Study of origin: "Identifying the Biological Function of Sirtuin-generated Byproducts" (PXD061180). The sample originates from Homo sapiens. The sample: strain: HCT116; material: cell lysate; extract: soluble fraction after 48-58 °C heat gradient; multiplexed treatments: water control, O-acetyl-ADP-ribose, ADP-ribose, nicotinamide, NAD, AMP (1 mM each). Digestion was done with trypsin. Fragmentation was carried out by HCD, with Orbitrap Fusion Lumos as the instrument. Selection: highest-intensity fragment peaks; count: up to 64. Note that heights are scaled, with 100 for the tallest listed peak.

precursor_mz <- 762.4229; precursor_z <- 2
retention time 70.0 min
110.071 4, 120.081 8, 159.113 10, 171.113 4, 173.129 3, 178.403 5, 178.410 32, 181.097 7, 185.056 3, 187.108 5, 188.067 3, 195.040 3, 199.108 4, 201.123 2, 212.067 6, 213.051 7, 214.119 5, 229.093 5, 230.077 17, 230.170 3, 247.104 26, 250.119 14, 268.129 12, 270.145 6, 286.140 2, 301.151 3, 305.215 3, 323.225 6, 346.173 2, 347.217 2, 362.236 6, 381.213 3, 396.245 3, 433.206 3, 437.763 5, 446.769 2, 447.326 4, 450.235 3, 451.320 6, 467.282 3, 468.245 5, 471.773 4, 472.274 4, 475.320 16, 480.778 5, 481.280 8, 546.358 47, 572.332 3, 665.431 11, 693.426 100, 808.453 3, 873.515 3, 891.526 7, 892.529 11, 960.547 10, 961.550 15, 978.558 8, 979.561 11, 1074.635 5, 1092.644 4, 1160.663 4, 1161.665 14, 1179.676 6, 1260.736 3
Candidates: {"[TMTpro]-GIAFPTSISVNN": "99%"}
Modified residues: a TMTpro tag on the N-terminus; Formula: C62[13C]7H111N15[15N]2O21; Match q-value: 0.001; From protein: Proliferation-associated protein 2G4 (PA2G4, Q9UQ80); Residues: 73-84; Protein's organism: Homo sapiens; Order taken from the database: P5-T6
Marked peaks: 693.426 -> b4, 546.358 -> b3, 247.104 -> y2, 230.077 -> y2-17, 475.320 -> b2, 268.129 -> int(PTS-18), 665.431 -> a4, 960.547 -> b7-18, 159.113 -> int(SV-28), 978.558 -> b7, 120.081 -> imm(F), 891.526 -> b6, 181.097 -> int(PT-18), 362.236 -> b1, 214.119 -> int(VN), 229.093 -> y2-18, 187.108 -> int(SV), 447.326 -> a2, 1160.663 -> b9-18, 171.113 -> int(PT-28), 199.108 -> int(PT), 173.129 -> int(SI-28), 301.151 -> int(SVN), 873.515 -> b6-18, 305.215 -> intact tag, 433.206 -> y4, 201.123 -> int(SI), 346.173 -> y3, 286.140 -> int(PTS)